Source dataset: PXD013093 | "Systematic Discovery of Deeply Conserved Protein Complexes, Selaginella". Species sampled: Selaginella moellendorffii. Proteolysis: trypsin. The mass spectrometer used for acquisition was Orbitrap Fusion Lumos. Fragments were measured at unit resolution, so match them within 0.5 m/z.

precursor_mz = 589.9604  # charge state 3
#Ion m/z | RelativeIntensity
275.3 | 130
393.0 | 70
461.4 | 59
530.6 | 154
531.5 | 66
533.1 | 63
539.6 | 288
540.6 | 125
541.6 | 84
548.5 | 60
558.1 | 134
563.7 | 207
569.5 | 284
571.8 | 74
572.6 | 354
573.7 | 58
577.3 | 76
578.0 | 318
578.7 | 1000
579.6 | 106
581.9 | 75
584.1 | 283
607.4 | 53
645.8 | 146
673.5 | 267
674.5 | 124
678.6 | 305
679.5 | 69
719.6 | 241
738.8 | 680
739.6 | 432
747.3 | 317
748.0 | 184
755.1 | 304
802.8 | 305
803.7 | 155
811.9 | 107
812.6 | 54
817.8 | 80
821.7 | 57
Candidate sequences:
1. QFHPDVNKEPDADKK, probability 99%
Elemental formula: C77H118N22O26; Calculated monoisotopic mass: 1766.8588 Da; Error: +0.3 ppm; Intensity explained: 28%; Backbone bonds with an ion: 5 of 14; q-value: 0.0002
Fragment ions: y2 (275.3), y4 (461.4), b9-H2O 2+ (539.6), b9 2+ (548.5), y10 2+ (572.6), prec-H2O 3+ (584.1), b5-H2O (607.4), y6 (673.5), y6 M+1 (674.5), y12 2+ (678.6), y13 2+ or b13 2+ (747.3)